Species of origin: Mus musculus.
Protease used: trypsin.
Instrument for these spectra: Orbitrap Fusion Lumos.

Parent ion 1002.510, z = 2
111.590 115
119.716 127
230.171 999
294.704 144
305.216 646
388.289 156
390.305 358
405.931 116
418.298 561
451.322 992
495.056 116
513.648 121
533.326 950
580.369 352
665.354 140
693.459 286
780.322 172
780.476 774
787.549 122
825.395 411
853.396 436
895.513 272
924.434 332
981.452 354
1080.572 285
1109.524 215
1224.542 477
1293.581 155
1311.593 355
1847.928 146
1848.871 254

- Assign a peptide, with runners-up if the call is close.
  [TMTpro]-LDC[Carbamidomethyl]C[Carbamidomethyl]AGQDSLEK[TMTpro]
Posterior probability: 99%

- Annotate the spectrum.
  tag ion = 305.22; a1 = 390.31; b1 = 418.30; y1 = 451.32; b2 = 533.33; y2 = 580.37; y3 = 693.46; y4 = 780.48; a4 = 825.40; b4 = 853.40; y5 = 895.51; b5 = 924.43; b6 = 981.45; b7 = 1109.52; b8 = 1224.54; b9-H2O = 1293.58; b9 = 1311.59

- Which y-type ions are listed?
  y1, y2, y3, y4 and y5.

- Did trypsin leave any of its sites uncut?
  It has none.